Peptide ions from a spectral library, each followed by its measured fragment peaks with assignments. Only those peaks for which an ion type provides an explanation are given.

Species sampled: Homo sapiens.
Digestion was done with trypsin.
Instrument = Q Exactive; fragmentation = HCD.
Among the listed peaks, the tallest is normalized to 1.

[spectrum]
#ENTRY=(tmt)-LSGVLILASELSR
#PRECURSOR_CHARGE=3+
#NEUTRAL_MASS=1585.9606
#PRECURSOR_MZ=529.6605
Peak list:
141.066=0.027 "int(AS-H2O)"
157.134=0.041 "int(LA-CO)"
159.076=0.032 "int(AS)"
175.119=0.155 "y1"
185.129=0.041 "int(LA)"
217.082=0.038 "int(SE)"
230.170=0.173 "intact tag"
245.124=0.041 "y2-NH3"
343.254=0.152 "b1"
358.208=0.036 "y3-NH3"
375.235=0.195 "y3"
459.314=0.030 "a3"
487.308=0.342 "b3"
504.278=0.043 "y4"
558.381=0.280 "a4"
586.376=0.885 "b4"
591.312=0.325 "y5"
644.339=0.060 "y6-H2O"
662.347=0.528 "y6"
671.464=0.066 "a5"
699.460=1.000 "b5"
775.430=0.317 "y7"
812.544=0.226 "b6"
Estimated probability: 99%

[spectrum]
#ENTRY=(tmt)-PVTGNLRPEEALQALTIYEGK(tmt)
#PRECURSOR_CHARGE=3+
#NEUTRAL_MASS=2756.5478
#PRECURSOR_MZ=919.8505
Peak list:
136.076=0.116 "imm. Y"
187.144=0.072 "int(LT-CO)"
201.124=0.054 "int(VT)"
215.139=0.056 "int(LT)"
227.103=0.064 "int(PE)"
230.170=1.000 "intact tag"
356.145=0.073 "int(PEE)"
376.276=0.232 "y1"
398.297=0.072 "a2"
426.291=0.132 "b2"
427.183=0.028 "int(PEEA)"
433.298=0.517 "y2"
484.298=0.070 "b7(2+)"
527.341=0.064 "b3"
562.341=0.248 "y3"
661.867=0.167 "b10(2+)"
697.389=0.057 "b11(2+)"
698.405=0.088 "b5"
725.404=0.509 "y4"
753.928=0.066 "b12(2+)"
811.482=0.028 "b6"
817.958=0.303 "b13(2+)"
838.485=0.172 "y5"
853.478=0.315 "b14(2+)"
910.017=0.236 "b15(2+)"
913.857=0.051 "prec-H2O(3+)"
939.534=0.245 "y6"
950.564=0.256 "b7-NH3"
951.536=0.177 "b16-H2O(2+)"
960.543=0.221 "b16(2+)"
1008.079=0.085 "b17-H2O(2+)"
1017.085=0.059 "b17(2+)"
1052.617=0.108 "y7"
1123.659=0.101 "y8"
1163.136=0.064 "b19(2+)"
1166.647=0.098 "y19(2+)"
1234.684=0.028 "y9-NH3"
1376.738=0.028 "b11-NH3"
1506.860=0.063 "b12"
1634.919=0.029 "b13"
1819.032=0.028 "b15"
Estimated probability: 90%

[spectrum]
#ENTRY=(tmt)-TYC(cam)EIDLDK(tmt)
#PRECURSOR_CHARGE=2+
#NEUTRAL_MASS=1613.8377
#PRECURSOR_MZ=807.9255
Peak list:
136.076=0.045 "imm. Y"
230.170=1.000 "intact tag"
303.223=0.058 "a1"
331.218=0.404 "b1"
359.251=0.041 "y1-NH3"
376.275=0.856 "y1"
491.303=0.060 "y2"
494.280=0.079 "b2"
604.387=0.360 "y3"
626.316=0.082 "a3"
654.315=0.177 "b3"
719.411=0.104 "y4"
783.353=0.314 "b4"
832.498=0.174 "y5"
896.435=0.068 "b5"
1011.467=0.403 "b6"
1239.573=0.260 "b8"
1284.628=0.083 "y8"
Estimated probability: 99%

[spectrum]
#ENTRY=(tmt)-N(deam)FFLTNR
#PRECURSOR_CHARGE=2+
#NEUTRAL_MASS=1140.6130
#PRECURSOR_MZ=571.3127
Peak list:
120.081=0.258 "imm. F"
157.109=0.018 "y1-H2O"
158.092=0.114 "y1-NH3"
175.119=0.419 "y1"
197.128=0.034 "int(LT-H2O)"
198.087=0.019 "int(TN-H2O)"
215.139=0.018 "int(LT)"
216.098=0.056 "int(TN)"
230.170=0.774 "intact tag"
267.149=0.084 "int(FF-CO)"
272.135=0.123 "y2-NH3"
289.162=0.061 "y2"
295.144=0.077 "int(FF)"
345.197=1.000 "b1"
373.184=0.080 "y3-NH3"
390.209=0.048 "y3"
486.267=0.019 "y4-NH3"
492.266=0.221 "b2"
503.297=0.030 "y4"
562.803=0.039 "prec-NH3(2+)"
611.339=0.111 "a3"
633.339=0.038 "y5-NH3"
639.335=0.290 "b3"
650.363=0.090 "y5"
724.424=0.103 "a4"
752.417=0.187 "b4"
779.421=0.037 "y6-H2O"
780.406=0.090 "y6-NH3"
797.431=0.803 "y6"
835.454=0.047 "b5-H2O"
853.469=0.046 "b5"
Estimated probability: 99%

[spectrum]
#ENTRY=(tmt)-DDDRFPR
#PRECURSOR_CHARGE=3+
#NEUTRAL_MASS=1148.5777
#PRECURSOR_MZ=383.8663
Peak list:
120.081=0.351 "imm. F"
136.589=0.026 "y2(2+)"
158.092=0.302 "y1-NH3"
175.119=1.000 "y1"
230.170=0.976 "intact tag"
254.161=0.040 "y2-H2O"
255.145=0.187 "y2-NH3"
272.135=0.077 "int(DR)"
272.171=0.764 "y2"
276.182=0.039 "int(RF-CO)"
279.661=0.141 "y4-NH3(2+)"
288.174=0.610 "y4(2+)"
304.177=0.038 "int(RF)"
317.203=0.163 "a1"
345.197=0.613 "b1"
345.688=0.851 "y5(2+)"
366.180=0.528 "b4(2+)"
402.213=0.058 "y3-NH3"
403.202=0.165 "y6(2+)"
419.204=0.154 "int(DRF)"
419.240=0.404 "y3"
439.713=0.048 "b5(2+)"
460.224=0.930 "b2"
558.314=0.052 "y4-NH3"
575.251=0.302 "b3"
Estimated probability: 99%